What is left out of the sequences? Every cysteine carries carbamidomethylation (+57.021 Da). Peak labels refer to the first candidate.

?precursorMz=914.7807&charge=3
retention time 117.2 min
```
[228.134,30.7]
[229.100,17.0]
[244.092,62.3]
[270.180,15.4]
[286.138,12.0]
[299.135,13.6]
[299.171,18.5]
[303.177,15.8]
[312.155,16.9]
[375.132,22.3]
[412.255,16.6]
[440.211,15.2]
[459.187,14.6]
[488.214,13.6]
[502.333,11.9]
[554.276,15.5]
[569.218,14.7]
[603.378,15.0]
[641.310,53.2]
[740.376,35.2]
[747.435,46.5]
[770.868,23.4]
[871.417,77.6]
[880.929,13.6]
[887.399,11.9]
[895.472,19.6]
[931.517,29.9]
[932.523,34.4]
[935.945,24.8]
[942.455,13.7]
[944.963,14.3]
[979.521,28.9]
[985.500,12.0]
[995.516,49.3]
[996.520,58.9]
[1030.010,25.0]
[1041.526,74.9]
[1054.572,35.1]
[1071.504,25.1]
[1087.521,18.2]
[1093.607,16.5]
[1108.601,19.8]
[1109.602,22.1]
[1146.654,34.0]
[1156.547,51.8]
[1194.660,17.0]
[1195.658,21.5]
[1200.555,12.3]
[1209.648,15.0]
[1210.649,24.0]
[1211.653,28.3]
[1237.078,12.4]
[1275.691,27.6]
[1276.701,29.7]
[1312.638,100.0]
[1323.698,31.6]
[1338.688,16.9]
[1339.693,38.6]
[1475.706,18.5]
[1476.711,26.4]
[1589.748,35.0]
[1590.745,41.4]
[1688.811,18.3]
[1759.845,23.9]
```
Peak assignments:
| m/z | ion |
|---|---|
| 303.177 | y3+ |
| 554.276 | y5+ |
| 641.310 | y6+ |
| 740.376 | y7+ |
| 871.417 | y8+ |
| 1041.526 | y10+ |
| 1156.547 | y11+ |
| 1312.638 | y13+ |
| 1475.706 | y14+ |
| 1589.748 | y15+ |
| 1688.811 | y16+ |
| 1759.845 | y17+ |
| 1237.078 | y24++ |
| 270.180 | b3+ |
| 312.155 | y6-H2O++ |
| 935.945 | y18-NH3++ |
| 286.138 | int DAV |
| 299.171 | int AVQ |
| 1476.711 | y14+ isotope |
| 1590.745 | y15+ isotope |
Rank 1: GVLNGEDAVQAVNYGVDGIMVSNHGAR
Match probability: 99%
Could also be: nothing close
Molecular formula: C115H184N36O40S
Matched intensity: 39%
Cleavages seen: 13 of 26
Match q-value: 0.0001
Source protein: (S)-2-hydroxy-acid oxidase (hao1, A0A671VAE1)
Location: 241-267
Taxon: Sparus aurata
Likely co-fragmented peptide: GGEMIETLTM[Oxidation]GSTTLIR (2+, m/z 913.46): b3+ 244.092, b4+ 375.132, b5+ 488.214, y4+ 502.333, y5+ 603.378, y7+ 747.435, y9+ 995.516, y10+ 1108.601, y11+ 1209.648, y12+ 1338.688

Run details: Source species: Sparus aurata. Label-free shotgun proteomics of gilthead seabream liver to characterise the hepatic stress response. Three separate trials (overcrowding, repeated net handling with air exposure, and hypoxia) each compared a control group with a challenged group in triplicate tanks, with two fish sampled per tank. Conditions of this sample: material: liver; trial: overcrowding; time: 54 days. Protease: trypsin. MS/MS acquired on Q Exactive.